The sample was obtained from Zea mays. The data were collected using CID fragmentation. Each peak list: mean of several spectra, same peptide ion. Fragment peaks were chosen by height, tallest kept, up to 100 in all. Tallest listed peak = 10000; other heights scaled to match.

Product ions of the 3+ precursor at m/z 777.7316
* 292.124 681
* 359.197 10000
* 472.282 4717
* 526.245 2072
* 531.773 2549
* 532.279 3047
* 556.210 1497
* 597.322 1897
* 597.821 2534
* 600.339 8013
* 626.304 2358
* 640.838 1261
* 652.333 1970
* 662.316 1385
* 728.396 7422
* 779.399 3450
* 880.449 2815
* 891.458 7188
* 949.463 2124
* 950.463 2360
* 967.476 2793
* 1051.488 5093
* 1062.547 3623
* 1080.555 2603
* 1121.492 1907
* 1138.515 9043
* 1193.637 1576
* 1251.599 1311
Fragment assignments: {"y3": 359.197, "y9": 1138.515, "y5": 600.339, "y6": 728.396, "y7": 891.458, "y8": 1051.488, "y4": 472.282, "b11-H2O": 1062.547, "b8": 779.399, "b9": 880.449, "b10": 967.476, "b11": 1080.555, "b10-H2O isotope": 950.463, "y10++": 626.304, "b10-H2O": 949.463, "y8++": 526.245, "y9-NH3": 1121.492, "b12": 1193.637, "b7-H2O": 662.316, "y10": 1251.599, "int. YQ": 292.124}
ID: VTGAFGFVTSLISC(cam)YQQLPSR, 99%
Modifications: carbamidomethylation on C14; Backbone bonds with an ion: 11 of 20; Residues whose order the peaks leave open: V1-V8, P19-R21